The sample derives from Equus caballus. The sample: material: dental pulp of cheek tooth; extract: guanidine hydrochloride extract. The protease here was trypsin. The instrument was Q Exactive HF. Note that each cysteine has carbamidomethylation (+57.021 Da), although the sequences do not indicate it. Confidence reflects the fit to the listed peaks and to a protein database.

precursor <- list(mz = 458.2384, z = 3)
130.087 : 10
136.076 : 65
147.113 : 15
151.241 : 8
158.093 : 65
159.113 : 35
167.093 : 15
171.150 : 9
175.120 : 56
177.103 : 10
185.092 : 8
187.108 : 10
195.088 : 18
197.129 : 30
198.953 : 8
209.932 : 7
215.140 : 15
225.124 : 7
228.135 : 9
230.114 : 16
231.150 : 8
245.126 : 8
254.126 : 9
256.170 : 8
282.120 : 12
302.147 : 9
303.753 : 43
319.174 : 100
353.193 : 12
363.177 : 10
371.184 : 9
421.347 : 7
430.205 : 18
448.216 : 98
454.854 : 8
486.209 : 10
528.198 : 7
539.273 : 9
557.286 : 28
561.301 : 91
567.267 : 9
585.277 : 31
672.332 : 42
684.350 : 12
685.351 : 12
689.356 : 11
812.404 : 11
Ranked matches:
1. GFGHSVVQLEGSR 0.99
Elemental formula: C59H93N19O19; Theoretical neutral mass: 1371.6895 Da; Precursor mass error: +2.8 ppm; Matched intensity: 68%; Backbone bonds with an ion: 7 of 12; Protein's organism: Equus caballus; Precursor neutral mass: 1371.693 Da; Stretches of unproven order: G1-S5, G11-S12
Annotation: 158.09 is y1-NH3+, 159.11 is int. SV-CO, 167.09 is int. GH-CO, 175.12 is y1+, 177.10 is a2+, 187.11 is int. SV, 195.09 is int. GH, 228.14 is int. VQ, 245.13 is y2-NH3+, 282.12 is int. GHS, 302.15 is y3-NH3+, 319.17 is y3+, 430.21 is y4-H2O+, 448.22 is y4+, 486.21 is b5+, 557.29 is a6+, 561.30 is y5+, 567.27 is b6-H2O+, 585.28 is b6+, 672.33 is y6-NH3+, 684.35 is b7+, 689.36 is y6+, 812.40 is b8+